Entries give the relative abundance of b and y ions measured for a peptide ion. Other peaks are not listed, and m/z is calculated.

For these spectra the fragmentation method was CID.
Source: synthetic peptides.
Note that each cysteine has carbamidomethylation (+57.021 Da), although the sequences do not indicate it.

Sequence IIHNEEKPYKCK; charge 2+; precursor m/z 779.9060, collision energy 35
	227.175;1 = b(2)
	307.143;20 = y(2)
	364.234;15 = b(3)
	435.238;5 = y(3)
	478.277;5 = b(4)
	598.292;7 = y(9)(2+)
	598.302;7 = y(4)
	607.320;18 = b(5)
	626.838;9 = b(10)(2+)
	666.822;100 = y(10)(2+)
	695.354;51 = y(5)
	706.853;22 = b(11)(2+)
	723.364;9 = y(11)(2+)
	736.362;32 = b(6)
	823.449;17 = y(6)
	864.457;28 = b(7)
	952.492;19 = y(7)
	961.510;1 = b(8)
	1081.535;12 = y(8)
	1124.573;12 = b(9)
	1195.578;25 = y(9)
	1252.668;17 = b(10)
	1332.636;6 = y(10)
	1412.699;1 = b(11)

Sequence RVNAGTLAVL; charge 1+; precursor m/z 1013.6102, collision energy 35
	370.220;7 = b(3)
	415.292;1 = y(4)
	441.257;7 = b(4)
	498.278;8 = b(5)
	516.339;10 = y(5)
	573.361;1 = y(6)
	599.326;11 = b(6)
	712.410;15 = b(7)
	758.441;1 = y(8)
	783.447;48 = b(8)
	857.509;1 = y(9)
	882.516;100 = b(9)

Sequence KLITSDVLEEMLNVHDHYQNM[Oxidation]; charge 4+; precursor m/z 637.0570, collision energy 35
	242.186;1 = b(2)
	272.179;1 = b(5)(2+)
	280.096;3 = y(2)
	320.792;1 = y(7)(3+)
	329.692;1 = b(6)(2+)
	354.642;1 = y(5)(2+)
	355.270;4 = b(3)
	379.226;4 = b(7)(2+)
	408.155;1 = y(3)
	429.524;1 = y(10)(3+)
	435.768;6 = b(8)(2+)
	456.318;2 = b(4)
	473.204;1 = y(11)(3+)
	500.290;7 = b(9)(2+)
	516.219;3 = y(12)(3+)
	530.219;2 = y(8)(2+)
	543.350;2 = b(5)
	559.233;9 = y(13)(3+)
	564.811;8 = b(10)(2+)
	571.218;2 = y(4)
	574.975;1 = b(15)(3+)
	587.241;9 = y(9)(2+)
	596.927;38 = y(14)(3+)
	613.317;1 = b(16)(3+)
	630.331;1 = b(11)(2+)
	643.783;4 = y(10)(2+)
	658.377;14 = b(6)
	668.293;1 = y(16)(3+)
	686.873;2 = b(12)(2+)
	708.277;1 = y(5)
	709.303;31 = y(11)(2+)
	713.358;2 = b(18)(3+)
	730.986;2 = y(18)(3+)
	757.445;61 = b(7)
	768.681;1 = y(19)(3+)
	773.824;69 = y(12)(2+)
	793.429;1 = b(14)(2+)
	794.058;41 = b(20)(3+)
	806.375;4 = y(20)(3+)
	823.304;1 = y(6)
	838.346;100 = y(13)(2+)
	861.958;1 = b(15)(2+)
	870.529;18 = b(8)
	894.888;28 = y(14)(2+)
	919.472;1 = b(16)(2+)
	944.422;1 = y(15)(2+)
	960.363;1 = y(7)
	988.001;1 = b(17)(2+)
	999.572;4 = b(9)
	1001.935;1 = y(16)(2+)
	1045.451;1 = y(17)(2+)
	1059.431;1 = y(8)
	1069.533;1 = b(18)(2+)
	1095.975;1 = y(18)(2+)
	1128.615;3 = b(10)
	1133.562;1 = b(19)(2+)
	1152.517;1 = y(19)(2+)
	1173.474;1 = y(9)
	1259.655;1 = b(11)

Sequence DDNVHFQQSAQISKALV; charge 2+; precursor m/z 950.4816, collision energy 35
	302.207;1 = y(3)
	345.104;1 = b(3)
	415.261;1 = y(8)(2+)
	430.302;4 = y(4)
	444.173;2 = b(4)
	492.712;1 = b(8)(2+)
	517.334;9 = y(5)
	536.228;2 = b(9)(2+)
	571.747;1 = b(10)(2+)
	581.231;10 = b(5)
	586.835;1 = y(11)(2+)
	630.419;4 = y(6)
	635.776;5 = b(11)(2+)
	660.370;1 = y(12)(2+)
	692.318;7 = b(12)(2+)
	728.300;12 = b(6)
	728.899;16 = y(13)(2+)
	735.834;5 = b(13)(2+)
	758.477;2 = y(7)
	778.433;6 = y(14)(2+)
	799.882;8 = b(14)(2+)
	829.514;3 = y(8)
	835.400;89 = b(15)(2+)
	835.455;89 = y(15)(2+)
	856.358;11 = b(7)
	891.942;100 = b(16)(2+)
	892.968;17 = y(16)(2+)
	916.546;5 = y(9)
	984.417;13 = b(8)
	1044.605;4 = y(10)
	1071.449;7 = b(9)
	1142.486;10 = b(10)
	1172.663;6 = y(11)
	1270.545;23 = b(11)
	1319.732;12 = y(12)
	1383.629;37 = b(12)
	1456.791;6 = y(13)
	1470.661;10 = b(13)
	1555.859;1 = y(14)
	1598.756;1 = b(14)
	1669.793;1 = b(15)
	1669.902;1 = y(15)

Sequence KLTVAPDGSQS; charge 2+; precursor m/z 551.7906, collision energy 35
	234.108;2 = y(2)
	242.186;4 = b(2)
	257.173;1 = b(5)(2+)
	305.700;1 = b(6)(2+)
	321.140;2 = y(3)
	343.234;5 = b(3)
	363.213;1 = b(7)(2+)
	378.162;4 = y(4)
	435.240;5 = b(9)(2+)
	442.302;59 = b(4)
	493.189;7 = y(5)
	499.269;55 = b(10)(2+)
	513.340;91 = b(5)
	590.242;100 = y(6)
	610.392;6 = b(6)
	661.279;65 = y(7)
	725.419;75 = b(7)
	760.347;5 = y(8)
	782.441;6 = b(8)
	861.395;6 = y(9)
	869.473;9 = b(9)
	974.479;2 = y(10)
	997.531;4 = b(10)

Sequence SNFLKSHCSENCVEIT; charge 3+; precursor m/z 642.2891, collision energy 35
	202.082;1 = b(2)
	233.150;4 = y(2)
	339.184;1 = b(6)(2+)
	349.151;1 = b(3)
	362.192;1 = y(3)
	407.714;1 = b(7)(2+)
	461.261;1 = y(4)
	462.235;1 = b(4)
	487.729;1 = b(8)(2+)
	531.245;1 = b(9)(2+)
	590.330;1 = b(5)
	621.291;2 = y(5)
	624.753;6 = y(10)(2+)
	652.788;1 = b(11)(2+)
	668.269;1 = y(11)(2+)
	677.362;1 = b(6)
	732.803;2 = b(12)(2+)
	735.334;1 = y(6)
	782.338;14 = b(13)(2+)
	814.421;1 = b(7)
	846.859;100 = b(14)(2+)
	862.393;1 = y(14)(2+)
	864.377;1 = y(7)
	903.401;100 = b(15)(2+)
	919.414;1 = y(15)(2+)
	951.409;1 = y(8)
	974.451;1 = b(8)

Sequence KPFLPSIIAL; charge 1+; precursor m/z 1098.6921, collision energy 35
	316.223;1 = y(3)
	373.223;2 = b(3)
	429.307;2 = y(4)
	486.307;23 = b(4)
	583.360;3 = b(5)
	613.392;29 = y(6)
	670.392;8 = b(6)
	726.476;22 = y(7)
	783.476;74 = b(7)
	873.544;7 = y(8)
	896.560;100 = b(8)
	967.598;85 = b(9)
	970.597;6 = y(9)